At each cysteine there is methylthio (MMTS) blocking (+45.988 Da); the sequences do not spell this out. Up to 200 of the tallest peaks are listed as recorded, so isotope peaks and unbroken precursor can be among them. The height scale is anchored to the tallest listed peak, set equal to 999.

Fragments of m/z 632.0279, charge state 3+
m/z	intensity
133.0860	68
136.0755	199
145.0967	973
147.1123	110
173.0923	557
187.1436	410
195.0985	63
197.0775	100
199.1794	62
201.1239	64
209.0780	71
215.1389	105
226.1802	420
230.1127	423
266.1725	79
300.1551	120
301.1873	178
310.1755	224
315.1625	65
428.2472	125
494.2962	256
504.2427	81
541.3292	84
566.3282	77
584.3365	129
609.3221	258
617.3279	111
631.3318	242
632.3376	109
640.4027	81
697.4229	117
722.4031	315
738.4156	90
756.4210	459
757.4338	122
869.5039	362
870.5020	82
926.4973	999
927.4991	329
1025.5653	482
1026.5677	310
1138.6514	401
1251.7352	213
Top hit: TAGVADKLIVGFLDALYK
P(correct): 0.99
Modified residues: none; Formula: C89H144N20O25; Intensity explained: 72%; Backbone bonds with an ion: 11 of 17; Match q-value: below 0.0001; Protein's organism: Saccharomyces cerevisiae; Neutral mass: 1893.062 Da; Order not shown by the fragments: T1-A2, V4-K7, G11-F12, A15-L16
Peak identities: 147.11 is y1, 310.18 is y2, 494.30 is y4, 609.32 is y5, 722.40 is y6, 926.50 is y8, 1025.57 is y9, 1138.65 is y10, 1251.74 is y11, 173.09 is b2, 230.11 is b3, 756.42 is b8, 869.50 is b9, 738.42 is b8-H2O, 145.10 is a2, 300.16 is internal LDA, 428.25 is internal ADKL, 136.08 is imm(Y), 870.50 is b9 iso1, 927.50 is y8 iso1, 1026.57 is y9 iso1

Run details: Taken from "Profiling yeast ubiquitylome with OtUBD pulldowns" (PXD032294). Species: Saccharomyces cerevisiae. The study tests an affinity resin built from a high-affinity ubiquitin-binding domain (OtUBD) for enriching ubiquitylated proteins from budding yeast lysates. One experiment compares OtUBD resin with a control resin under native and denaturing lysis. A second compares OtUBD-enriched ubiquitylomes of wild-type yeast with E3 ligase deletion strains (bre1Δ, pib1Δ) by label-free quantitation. Sample details: material: whole cell lysate, affinity pulldown eluate; medium: YPD; time: mid-exponential phase. Digestion of the proteins employed trypsin. The instrument was Q Exactive.